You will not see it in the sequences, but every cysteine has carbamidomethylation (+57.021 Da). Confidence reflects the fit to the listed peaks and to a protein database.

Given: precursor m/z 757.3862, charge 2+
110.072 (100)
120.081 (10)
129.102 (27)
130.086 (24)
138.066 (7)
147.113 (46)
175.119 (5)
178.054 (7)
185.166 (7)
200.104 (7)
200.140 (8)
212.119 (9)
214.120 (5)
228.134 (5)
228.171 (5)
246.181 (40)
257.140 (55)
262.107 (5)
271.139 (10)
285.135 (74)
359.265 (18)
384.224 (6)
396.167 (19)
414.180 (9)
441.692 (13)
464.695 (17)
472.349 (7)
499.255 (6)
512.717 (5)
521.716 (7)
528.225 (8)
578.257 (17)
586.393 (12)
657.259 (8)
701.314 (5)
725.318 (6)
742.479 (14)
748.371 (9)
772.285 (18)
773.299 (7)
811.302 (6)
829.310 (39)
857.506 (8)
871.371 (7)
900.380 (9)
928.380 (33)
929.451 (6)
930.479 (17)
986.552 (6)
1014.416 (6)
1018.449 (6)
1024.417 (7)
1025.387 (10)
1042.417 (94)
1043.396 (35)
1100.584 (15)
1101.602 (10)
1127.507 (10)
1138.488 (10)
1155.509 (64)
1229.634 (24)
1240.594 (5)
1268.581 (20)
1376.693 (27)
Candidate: HFENEDGVNIIVK
Conf.: 99%
PTMs: none; Theoretical neutral mass: 1512.7573 Da; Precursor error: +0.4 ppm; Neutral mass: 1512.758 Da; Order taken from the database: none
Peak identities:
110.072 (100) imm H
120.081 (10) imm F
129.102 (27) y1-18
130.086 (24) y1-17
138.066 (7) ?
147.113 (46) y1
175.119 (5) ?
178.054 (7) ?
185.166 (7) ?
200.104 (7) ?
200.140 (8) int. NI-28
212.119 (9) ?
214.120 (5) int. VN
228.134 (5) int. NI
228.171 (5) y2-18
246.181 (40) y2
257.140 (55) a2
262.107 (5) ?
271.139 (10) int. GVN
285.135 (74) b2
359.265 (18) y3
384.224 (6) int. GVNI
396.167 (19) b3-18
414.180 (9) b3
441.692 (13) ?
464.695 (17) b8(2+)
472.349 (7) y4
499.255 (6) ?
512.717 (5) b9-18(2+)
521.716 (7) b9(2+)
528.225 (8) b4
578.257 (17) b10(2+)
586.393 (12) y5
657.259 (8) b5
701.314 (5) ?
725.318 (6) ?
742.479 (14) y7
748.371 (9) parent-18(2+)
772.285 (18) b6
773.299 (7) ?
811.302 (6) b7-18
829.310 (39) b7
857.506 (8) y8
871.371 (7) ?
900.380 (9) a8
928.380 (33) b8
929.451 (6) ?
930.479 (17) ?
986.552 (6) y9
1014.416 (6) ?
1018.449 (6) ?
1024.417 (7) b9-18
1025.387 (10) b9-17
1042.417 (94) b9
1043.396 (35) ?
1100.584 (15) y10
1101.602 (10) ?
1127.507 (10) a10
1138.488 (10) b10-17
1155.509 (64) b10
1229.634 (24) y11
1240.594 (5) a11
1268.581 (20) b11
1376.693 (27) y12

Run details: enzyme=trypsin. Run on Q Exactive, fragmented with HCD.